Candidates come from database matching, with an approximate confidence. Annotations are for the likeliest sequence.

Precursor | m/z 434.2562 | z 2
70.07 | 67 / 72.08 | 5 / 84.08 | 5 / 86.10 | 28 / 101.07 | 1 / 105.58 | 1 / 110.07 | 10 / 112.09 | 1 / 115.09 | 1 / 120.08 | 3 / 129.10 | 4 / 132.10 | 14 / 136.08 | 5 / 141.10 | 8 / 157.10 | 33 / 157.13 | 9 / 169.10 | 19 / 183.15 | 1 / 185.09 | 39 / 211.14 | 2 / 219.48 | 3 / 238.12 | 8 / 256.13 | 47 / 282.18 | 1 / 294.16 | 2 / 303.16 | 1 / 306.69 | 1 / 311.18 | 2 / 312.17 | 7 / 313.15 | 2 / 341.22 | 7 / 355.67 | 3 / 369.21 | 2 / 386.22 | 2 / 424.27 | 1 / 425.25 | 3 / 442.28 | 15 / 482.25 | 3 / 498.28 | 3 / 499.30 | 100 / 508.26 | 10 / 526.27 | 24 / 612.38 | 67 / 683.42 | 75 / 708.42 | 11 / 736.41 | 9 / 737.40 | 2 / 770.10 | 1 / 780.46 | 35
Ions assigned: y1 +L at 132.10, y4 +PRG at 442.28, y5 +G at 499.30, y6 +I at 612.38, y6²⁺ at 306.69, y7 +A at 683.42, b2 +SP at 185.09, b3 +A at 256.13, b4 +I at 369.21, b8 at 736.41, b3-H2O at 238.12, a2 at 157.10, a4 at 341.22, a8 at 708.42, parent-H2O²⁺ at 425.25, int(PA-CO) at 141.10, int(PA) at 169.10, int(PAI) at 282.18, int(GPR) at 311.18, immonium P at 70.07, immonium L/I at 86.10, immonium R-NH3 at 112.09
Peptide: SPAIGPRGL - very high
PTMs: none
Error: +0.5 ppm
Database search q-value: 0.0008
Protein: Membrane-bound transcription factor site-2 protease (MBTPS2, O43462)
Species: Homo sapiens
Precursor neutral mass: 866.498 Da
Order not fixed by the main ion series: S1-P2, P6-G8

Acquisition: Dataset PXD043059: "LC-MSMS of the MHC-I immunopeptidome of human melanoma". Biological source: Homo sapiens. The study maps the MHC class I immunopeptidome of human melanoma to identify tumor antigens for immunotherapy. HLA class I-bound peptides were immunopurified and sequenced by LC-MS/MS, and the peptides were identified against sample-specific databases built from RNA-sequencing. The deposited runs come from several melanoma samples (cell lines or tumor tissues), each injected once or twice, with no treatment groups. Recorded for this sample: extract: MHC class I immunoprecipitated peptides. Protease treatment was omitted before the peptides were measured. Run on orbitrap.